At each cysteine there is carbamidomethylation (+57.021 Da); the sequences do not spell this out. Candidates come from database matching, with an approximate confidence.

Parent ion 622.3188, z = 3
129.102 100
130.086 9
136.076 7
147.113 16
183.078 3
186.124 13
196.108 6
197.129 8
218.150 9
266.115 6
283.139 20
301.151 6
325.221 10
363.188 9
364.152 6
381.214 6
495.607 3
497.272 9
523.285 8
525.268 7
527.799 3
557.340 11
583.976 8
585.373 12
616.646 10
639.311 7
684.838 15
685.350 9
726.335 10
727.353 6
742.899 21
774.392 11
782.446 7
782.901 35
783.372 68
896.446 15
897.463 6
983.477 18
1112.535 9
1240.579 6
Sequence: DGKPVKQESLGSNGSYAK 99%
Chemical formula: C79H129N23O29
Mass error: +1.0 ppm
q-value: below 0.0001
Order not shown by the fragments: G2-K3, P4-V5, G14-S15
Interpreted peaks:
147.113  y1
218.150  y2
381.214  y3
525.268  y5
639.311  y6
726.335  y7
783.372  y8
896.446  y9
983.477  y10
1112.535  y11
1240.579  y12
684.838  y13++
782.901  y15++
583.976  y17+++
301.151  b3
497.272  b5
129.102  y1-H2O
130.086  y1-NH3
774.392  y15-NH3++
283.139  b3-H2O
616.646  parent-NH3+++
186.124  internal GK
197.129  internal PV
325.221  internal KPV
136.076  Y immonium

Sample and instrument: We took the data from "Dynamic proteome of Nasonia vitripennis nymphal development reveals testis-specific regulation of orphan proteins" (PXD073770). This sample is of Nasonia vitripennis origin. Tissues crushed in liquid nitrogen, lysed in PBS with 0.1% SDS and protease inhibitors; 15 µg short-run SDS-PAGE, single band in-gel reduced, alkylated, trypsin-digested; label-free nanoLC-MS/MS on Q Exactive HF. The protease here was trypsin. MS instrument: Q Exactive HF.